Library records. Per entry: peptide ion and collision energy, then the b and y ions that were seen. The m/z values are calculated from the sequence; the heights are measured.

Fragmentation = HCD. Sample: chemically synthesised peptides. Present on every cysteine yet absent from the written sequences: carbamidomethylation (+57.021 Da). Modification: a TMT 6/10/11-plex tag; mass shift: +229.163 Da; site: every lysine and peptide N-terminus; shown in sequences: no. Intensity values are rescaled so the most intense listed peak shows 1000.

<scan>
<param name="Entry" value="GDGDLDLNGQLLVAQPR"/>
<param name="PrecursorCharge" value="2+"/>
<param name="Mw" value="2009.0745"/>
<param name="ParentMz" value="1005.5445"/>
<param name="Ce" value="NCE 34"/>
<mz>175.119 272.172 400.230 402.219 459.240 471.267 570.336 574.267 683.420 687.351 796.504 802.378 915.462 924.562 981.584 1029.505 1086.526 1095.627 1208.711 1214.585 1323.738 1327.669 1436.822 1440.753 1539.822 1608.870 1610.859</mz>
<intensity>100 280 90 450 110 270 170 890 160 170 100 1000 240 60 180 150 60 200 740 210 130 160 480 140 90 140 70</intensity>
<annotation>"y1" "y2" "y3" "b2" "b3" "y4" "y5" "b4" "y6" "b5" "y7" "b6" "b7" "y8" "y9" "b8" "b9" "y10" "y11" "b10" "y12" "b11" "y13" "b12" "b13" "y15" "b14"</annotation>
</scan>

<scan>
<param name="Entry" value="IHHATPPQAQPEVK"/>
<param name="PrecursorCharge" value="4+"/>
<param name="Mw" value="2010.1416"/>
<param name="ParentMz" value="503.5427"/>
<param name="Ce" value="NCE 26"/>
<mz>238.176 351.223 371.212 376.276 394.891 395.232 437.577 469.928 475.344 492.285 512.942 545.965 556.314 591.833 604.387 655.862 701.440 768.910 789.457 1182.658</mz>
<intensity>30 1000 230 480 280 210 460 70 640 30 70 20 340 470 130 880 870 110 20 20</intensity>
<annotation>"y2++" "y4++" "b8+++" "y1" "b9+++" "b5++" "b10+++" "b11+++" "y2" "b7++" "b12+++" "b13+++" "b8++" "b9++" "y3" "b10++" "y4" "b12++" "b5" "b9"</annotation>
</scan>

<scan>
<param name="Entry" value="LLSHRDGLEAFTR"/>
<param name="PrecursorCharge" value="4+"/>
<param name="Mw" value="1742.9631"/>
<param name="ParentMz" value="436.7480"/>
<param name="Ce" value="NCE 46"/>
<mz>175.119 212.121 276.167 279.515 317.857 336.864 340.718 343.254 397.214 418.769 423.235 456.338 476.282 494.272 504.793 543.370 561.335 623.315 625.856 680.429 793.420 908.447</mz>
<intensity>760 20 650 40 80 30 50 1000 50 100 530 450 550 440 340 390 30 90 30 90 30 20</intensity>
<annotation>"y1" "y3++" "y2" "b5+++" "b6+++" "b7+++" "b4++" "b1" "y7++" "b5++" "y3" "b2" "b6++" "y4" "b7++" "b3" "b8++" "y5" "b9++" "b4" "y7" "y8"</annotation>
</scan>

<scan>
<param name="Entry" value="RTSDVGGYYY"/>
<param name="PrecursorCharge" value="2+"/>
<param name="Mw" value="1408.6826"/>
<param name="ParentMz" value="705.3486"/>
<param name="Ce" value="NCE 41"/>
<mz>182.081 345.145 386.271 394.727 423.238 451.748 487.319 533.280 574.351 614.812 689.378 788.446 845.468 902.489 1065.553</mz>
<intensity>274 168 179 42 337 695 21 116 84 11 1000 84 200 1000 158</intensity>
<annotation>"y1" "y2" "b1" "b5++" "b6++" "b7++" "b2" "b8++" "b3" "b9++" "b4" "b5" "b6" "b7" "b8"</annotation>
</scan>